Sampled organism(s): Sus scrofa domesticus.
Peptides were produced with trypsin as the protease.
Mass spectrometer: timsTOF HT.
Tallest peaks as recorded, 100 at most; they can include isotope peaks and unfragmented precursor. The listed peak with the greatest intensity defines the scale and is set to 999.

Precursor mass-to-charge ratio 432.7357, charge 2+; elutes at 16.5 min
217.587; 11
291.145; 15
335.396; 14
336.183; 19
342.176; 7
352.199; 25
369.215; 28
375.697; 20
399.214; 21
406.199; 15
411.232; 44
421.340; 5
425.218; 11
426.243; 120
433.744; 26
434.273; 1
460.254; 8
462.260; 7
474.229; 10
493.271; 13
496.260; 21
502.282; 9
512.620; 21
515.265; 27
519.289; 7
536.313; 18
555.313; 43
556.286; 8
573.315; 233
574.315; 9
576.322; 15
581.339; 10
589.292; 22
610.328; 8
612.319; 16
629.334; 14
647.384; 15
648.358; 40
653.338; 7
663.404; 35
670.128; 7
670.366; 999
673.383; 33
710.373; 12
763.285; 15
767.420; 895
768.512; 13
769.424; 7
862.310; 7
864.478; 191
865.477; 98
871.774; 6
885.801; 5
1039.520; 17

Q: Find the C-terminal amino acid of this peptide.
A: R (arginine).

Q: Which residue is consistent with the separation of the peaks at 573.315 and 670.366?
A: Observed difference: 97.051. Matching residue: proline (P). Residue mass: 97.053.

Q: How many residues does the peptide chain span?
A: The peptide has 8 residues.

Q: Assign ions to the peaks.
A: 426.243 y4, 573.315 y5 +F, 670.366 y6 +P, 767.420 y7 +P, 496.260 b5, 352.199 y3-NH3, 556.286 y5-NH3, 653.338 y6-NH3, 375.697 y7-NH3++, 864.478 precursor, 574.315 y5 13C, 865.477 precursor 13C

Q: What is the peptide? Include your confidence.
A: {"PPPFGPPR": 0.99}

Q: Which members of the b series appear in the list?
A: b5.